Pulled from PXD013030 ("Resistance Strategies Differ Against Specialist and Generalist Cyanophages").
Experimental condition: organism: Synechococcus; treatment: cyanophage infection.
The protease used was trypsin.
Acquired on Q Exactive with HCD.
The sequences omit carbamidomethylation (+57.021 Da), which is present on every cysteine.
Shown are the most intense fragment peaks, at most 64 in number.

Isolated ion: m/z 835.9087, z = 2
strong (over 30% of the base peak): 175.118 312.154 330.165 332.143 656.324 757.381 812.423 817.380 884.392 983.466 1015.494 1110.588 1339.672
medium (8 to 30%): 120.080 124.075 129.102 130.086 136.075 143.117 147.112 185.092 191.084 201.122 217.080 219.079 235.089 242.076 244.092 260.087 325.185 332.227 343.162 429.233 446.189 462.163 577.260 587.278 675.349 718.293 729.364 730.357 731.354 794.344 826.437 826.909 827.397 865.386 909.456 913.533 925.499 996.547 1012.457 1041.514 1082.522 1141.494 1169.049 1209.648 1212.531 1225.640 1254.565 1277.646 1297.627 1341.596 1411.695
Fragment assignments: 191.084 (a2) | 217.080 (y2-H2O) | 219.079 (b2) | 235.089 (y2) | 325.185 (int. PLN) | 332.143 (y3) | 343.162 (int. DQV) | 446.189 (y4) | 462.163 (b4) | 656.324 (y6) | 812.423 (y7) | 826.909 (precursor-H2O(2+)) | 827.397 (precursor-NH3(2+)) | 925.499 (y8) | 996.547 (y9) | 1015.494 (b9) | 1110.588 (y10) | 1209.648 (y11) | 1225.640 (b11) | 1339.672 (b12)
Peptide call: SMDQVNALRPLNPSE
How sure: 99%
Molecular formula: C69H115N21O25S
Error: -3.9 ppm
Matched intensity: 40%
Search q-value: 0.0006
Cleavage: one end was not made by the enzyme
Stretches of unproven order: S1-M2, D3-Q4, P10-L11, S14-E15